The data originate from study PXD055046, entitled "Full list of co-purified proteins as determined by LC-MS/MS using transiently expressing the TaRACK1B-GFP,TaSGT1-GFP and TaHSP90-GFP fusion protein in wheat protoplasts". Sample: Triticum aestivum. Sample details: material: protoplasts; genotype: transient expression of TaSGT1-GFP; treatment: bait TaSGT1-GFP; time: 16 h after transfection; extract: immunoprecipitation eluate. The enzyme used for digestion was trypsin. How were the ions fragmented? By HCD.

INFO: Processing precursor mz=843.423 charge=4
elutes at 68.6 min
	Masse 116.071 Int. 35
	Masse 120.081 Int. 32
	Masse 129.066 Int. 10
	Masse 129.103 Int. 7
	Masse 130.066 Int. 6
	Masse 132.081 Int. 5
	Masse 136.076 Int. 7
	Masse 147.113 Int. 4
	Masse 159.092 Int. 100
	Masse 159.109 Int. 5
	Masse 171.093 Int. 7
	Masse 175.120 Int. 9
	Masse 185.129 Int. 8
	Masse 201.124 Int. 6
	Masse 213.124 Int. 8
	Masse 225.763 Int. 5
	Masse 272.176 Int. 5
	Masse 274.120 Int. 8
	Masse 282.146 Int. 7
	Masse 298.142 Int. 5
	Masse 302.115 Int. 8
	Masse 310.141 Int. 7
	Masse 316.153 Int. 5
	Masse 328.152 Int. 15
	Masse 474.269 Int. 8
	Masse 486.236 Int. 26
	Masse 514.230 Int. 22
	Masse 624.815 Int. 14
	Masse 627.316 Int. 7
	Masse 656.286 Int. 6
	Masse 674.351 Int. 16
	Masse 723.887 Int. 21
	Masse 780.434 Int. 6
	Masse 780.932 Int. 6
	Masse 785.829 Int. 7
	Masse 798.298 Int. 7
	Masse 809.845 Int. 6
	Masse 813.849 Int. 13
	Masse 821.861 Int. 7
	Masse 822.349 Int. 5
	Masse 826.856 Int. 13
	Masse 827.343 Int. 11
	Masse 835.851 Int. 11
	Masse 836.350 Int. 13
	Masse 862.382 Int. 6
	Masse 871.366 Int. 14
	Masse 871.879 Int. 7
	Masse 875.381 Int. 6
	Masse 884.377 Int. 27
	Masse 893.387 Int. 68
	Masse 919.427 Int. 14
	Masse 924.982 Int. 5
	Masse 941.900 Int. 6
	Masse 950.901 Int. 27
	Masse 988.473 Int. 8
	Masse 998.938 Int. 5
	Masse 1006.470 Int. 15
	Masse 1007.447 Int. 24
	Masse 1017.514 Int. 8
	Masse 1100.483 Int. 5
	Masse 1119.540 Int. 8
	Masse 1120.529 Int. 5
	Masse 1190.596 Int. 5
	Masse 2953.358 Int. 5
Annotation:
y1	175.120
y4	474.269
y8	919.427
y9	1006.470
y10	1119.540
y11	1190.596
b11 2+	624.815
b12 2+	674.351
b13 2+	723.887
b14 2+	780.434
b17 2+	924.982
b19 2+	1017.514
Imm-F	120.081
Imm-W	159.092
b14 2+ isotope	780.932
Leading candidate: RLTGHGHFVQDVVISSDGQFALSGSWDGELR
Confidence: uncertain
Other candidates: RLTGHGHFVQDVVLSSDGQFALSGSWDGELR, outside chance
Observed mass: 3369.663 Da